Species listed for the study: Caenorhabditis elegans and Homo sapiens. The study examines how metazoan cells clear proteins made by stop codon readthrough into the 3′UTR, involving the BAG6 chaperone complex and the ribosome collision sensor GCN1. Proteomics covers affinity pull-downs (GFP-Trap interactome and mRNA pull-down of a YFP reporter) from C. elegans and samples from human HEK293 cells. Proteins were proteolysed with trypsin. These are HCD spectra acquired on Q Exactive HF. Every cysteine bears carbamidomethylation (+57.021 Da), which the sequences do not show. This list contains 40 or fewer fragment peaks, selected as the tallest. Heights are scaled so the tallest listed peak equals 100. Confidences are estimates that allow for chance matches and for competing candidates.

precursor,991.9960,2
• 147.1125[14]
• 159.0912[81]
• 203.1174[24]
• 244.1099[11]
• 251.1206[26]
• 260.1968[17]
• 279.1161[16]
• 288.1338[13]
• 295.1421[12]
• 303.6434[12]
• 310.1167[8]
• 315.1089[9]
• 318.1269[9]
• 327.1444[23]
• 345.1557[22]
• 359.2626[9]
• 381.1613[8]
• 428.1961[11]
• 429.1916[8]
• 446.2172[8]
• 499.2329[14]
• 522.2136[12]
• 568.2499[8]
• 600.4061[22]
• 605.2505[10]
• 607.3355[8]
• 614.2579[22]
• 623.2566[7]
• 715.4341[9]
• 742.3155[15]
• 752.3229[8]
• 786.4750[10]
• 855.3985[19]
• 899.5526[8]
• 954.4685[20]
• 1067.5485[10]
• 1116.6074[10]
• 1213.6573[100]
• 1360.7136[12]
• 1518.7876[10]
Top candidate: FMWGTFPGCLADQLVLK
Confidence in the match: 0.99
Alternative assignments: -
Calculated monoisotopic mass: 1981.9794 Da | Error: -1.0 ppm | Explained intensity: 74% | Protein match: Small ribosomal subunit protein uS3m (MRPS24, Q96EL2) | Protein positions: 95-111 | Protein's organism: Homo sapiens | Measured neutral mass: 1981.977 Da
Interpreted peaks:
1213.6573  y(11)
159.0912  imm. W
251.1206  a(2)
327.1444  WGT-H2O internal
614.2579  PGCLAD internal
600.4061  y(5)
345.1557  WGT internal
260.1968  y(2)
279.1161  b(2)
499.2329  PGCLA internal
147.1125  y(1)
522.2136  b(4)
1360.7136  y(12)
428.1961  PGCL internal
1116.6074  y(10)
786.4750  y(7)
605.2505  b(5)-H2O
1518.7876  y(14)
315.1089  PGC internal
318.1269  MW internal
715.4341  y(6)
359.2626  y(3)
752.3229  b(6)-H2O
899.5526  y(8)
607.3355  y(11)^2
623.2566  b(5)